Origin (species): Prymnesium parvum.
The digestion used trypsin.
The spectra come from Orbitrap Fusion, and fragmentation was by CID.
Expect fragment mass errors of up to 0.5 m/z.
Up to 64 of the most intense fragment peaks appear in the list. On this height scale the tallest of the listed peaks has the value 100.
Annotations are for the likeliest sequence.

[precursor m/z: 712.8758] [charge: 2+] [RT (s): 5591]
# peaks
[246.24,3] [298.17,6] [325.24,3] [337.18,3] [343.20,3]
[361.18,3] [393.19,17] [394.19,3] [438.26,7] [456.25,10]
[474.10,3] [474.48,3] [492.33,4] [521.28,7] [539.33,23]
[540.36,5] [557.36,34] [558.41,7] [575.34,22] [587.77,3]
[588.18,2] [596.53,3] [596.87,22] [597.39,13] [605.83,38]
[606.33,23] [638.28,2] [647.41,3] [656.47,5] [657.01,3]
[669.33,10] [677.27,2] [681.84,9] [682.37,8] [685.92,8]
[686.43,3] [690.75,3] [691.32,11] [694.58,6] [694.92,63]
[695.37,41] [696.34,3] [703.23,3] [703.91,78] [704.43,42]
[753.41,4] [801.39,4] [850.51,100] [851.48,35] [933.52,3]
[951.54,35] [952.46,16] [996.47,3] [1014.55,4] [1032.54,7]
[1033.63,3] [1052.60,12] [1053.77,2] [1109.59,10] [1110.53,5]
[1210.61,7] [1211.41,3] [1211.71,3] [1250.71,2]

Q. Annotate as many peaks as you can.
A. 246.24 is y2, 393.19 is y3, 492.33 is y4, 606.33 is y5, 753.41 is y6, 850.51 is y7, 951.54 is y8, 1052.60 is y9, 1109.59 is y10, 1210.61 is y11, 605.83 is y11^2+, 656.47 is y12^2+, 575.34 is b6, 1032.54 is b10, 1250.71 is b12, 596.87 is y11-H2O^2+, 298.17 is b3-H2O, 456.25 is b5-H2O, 557.36 is b6-H2O, 801.39 is b8-H2O, 1014.55 is b10-H2O, 703.91 is precursor-H2O^2+, 394.19 is y3 M+1, 558.41 is b6-H2O M+1, 851.48 is y7 M+1, 952.46 is y8 M+1, 1033.63 is b10 M+1, 1053.77 is y9 M+1, 1110.53 is y10 M+1, 1211.41 is y11 M+1

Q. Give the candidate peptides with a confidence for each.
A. LTTGTTPFNVFAR
P(correct): 99%

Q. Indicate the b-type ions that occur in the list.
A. b6, b10 and b12.